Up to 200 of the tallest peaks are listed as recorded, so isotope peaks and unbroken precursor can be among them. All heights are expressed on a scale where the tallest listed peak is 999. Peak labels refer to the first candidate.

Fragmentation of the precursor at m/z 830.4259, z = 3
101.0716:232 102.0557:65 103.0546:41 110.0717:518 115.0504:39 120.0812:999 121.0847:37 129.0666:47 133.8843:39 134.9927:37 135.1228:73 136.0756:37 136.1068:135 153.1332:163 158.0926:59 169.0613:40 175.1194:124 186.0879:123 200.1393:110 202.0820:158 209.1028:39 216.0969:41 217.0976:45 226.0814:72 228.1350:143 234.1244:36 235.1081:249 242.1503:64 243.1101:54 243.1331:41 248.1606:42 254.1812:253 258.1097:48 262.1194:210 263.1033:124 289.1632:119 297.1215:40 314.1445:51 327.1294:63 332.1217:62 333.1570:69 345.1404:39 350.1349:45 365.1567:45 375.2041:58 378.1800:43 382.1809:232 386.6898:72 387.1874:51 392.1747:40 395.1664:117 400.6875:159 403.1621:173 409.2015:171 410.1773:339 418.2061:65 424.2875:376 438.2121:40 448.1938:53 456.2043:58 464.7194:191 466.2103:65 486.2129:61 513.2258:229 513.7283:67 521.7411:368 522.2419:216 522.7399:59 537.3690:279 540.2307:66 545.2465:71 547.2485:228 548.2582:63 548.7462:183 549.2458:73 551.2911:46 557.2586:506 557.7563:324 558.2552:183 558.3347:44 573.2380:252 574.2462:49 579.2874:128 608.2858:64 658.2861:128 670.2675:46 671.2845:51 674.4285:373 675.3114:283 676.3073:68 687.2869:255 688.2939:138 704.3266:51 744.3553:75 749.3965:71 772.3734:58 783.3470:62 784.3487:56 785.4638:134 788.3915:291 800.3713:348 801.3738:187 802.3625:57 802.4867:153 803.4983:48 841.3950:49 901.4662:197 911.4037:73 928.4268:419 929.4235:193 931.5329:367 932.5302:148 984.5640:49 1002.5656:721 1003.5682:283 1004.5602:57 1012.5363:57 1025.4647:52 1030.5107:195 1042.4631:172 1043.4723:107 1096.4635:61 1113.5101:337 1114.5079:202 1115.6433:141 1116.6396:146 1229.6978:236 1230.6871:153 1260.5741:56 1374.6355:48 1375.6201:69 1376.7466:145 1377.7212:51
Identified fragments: y1 = 153.13 | y2 = 254.18 | y4 = 424.29 | y5 = 537.37 | y6 = 674.43 | y7 = 802.49 | y8 = 931.53 | y9 = 1002.57 | y10 = 1115.64 | y10^2 = 558.33 | y11 = 1229.70 | y12 = 1376.75 | b2 = 202.08 | b4 = 410.18 | b5 = 573.24 | b6 = 687.29 | b7 = 800.37 | b7^2 = 400.69 | b8 = 928.43 | b8^2 = 464.72 | b9 = 1042.46 | b9^2 = 521.74 | b10 = 1113.51 | b10^2 = 557.26 | b11 = 1260.57 | b12 = 1374.64 | b13^2 = 744.36 | y1-H2O = 135.12 | y1-NH3 = 136.11 | y7-NH3 = 785.46 | y9-H2O = 984.56 | b4-H2O = 392.17 | b6-NH3 = 670.27 | b7-NH3 = 783.35 | b8-NH3 = 911.40 | b8-NH3^2 = 456.20 | b9-NH3^2 = 513.23 | b10-NH3^2 = 548.75 | a4 = 382.18 | a5 = 545.25 | a7 = 772.37 | int NA-CO = 158.09 | int NA = 186.09 | int NL-CO = 200.14 | int AH = 209.10 | int NL = 228.14 | int FN-CO = 234.12 | int LQ = 242.15 | int QN = 243.11 | int EQ = 258.11 | int FN = 262.12 | int QNA = 314.14 | int NAF = 333.16 | int FNL = 375.20 | int EQH = 395.17 | int NAHY = 486.21 | immonium Q = 101.07 | immonium E = 102.06 | immonium H = 110.07 | immonium F = 120.08 | immonium Y = 136.08 | immonium F M+1 = 121.08 | b9-NH3^2 M+1 = 513.73 | b9^2 M+1 = 522.24 | b9^2 M+2 = 522.74 | b10-NH3^2 M+1 = 549.25 | b10^2 M+1 = 557.76 | b10^2 M+2 = 558.26 | b5 M+1 = 574.25 | b6 M+1 = 688.29 | b7-NH3 M+1 = 784.35 | b7 M+1 = 801.37 | b8 M+1 = 929.42 | y8 M+1 = 932.53 | y9 M+1 = 1003.57 | b9 M+1 = 1043.47 | b10 M+1 = 1114.51 | y10 M+1 = 1116.64
Peptide call: SNAHYNLQNAFNLAEQHLGLTK(+6.02)
Confidence in the match: 0.99
Formula: C103[13C]6H167N33O34; Mass error: +0.2 ppm; Explained intensity: 75%; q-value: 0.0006; Neutral mass: 2488.256 Da

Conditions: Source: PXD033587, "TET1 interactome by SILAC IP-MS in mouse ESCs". Taxonomy: Mus musculus. Sample details: material: embryonic stem cells; silac mix: Tet1 FLAG IP (light) vs empty vector IP (heavy). Protease used: trypsin. Tandem mass spectra were obtained on LTQ Orbitrap Velos by means of HCD fragmentation.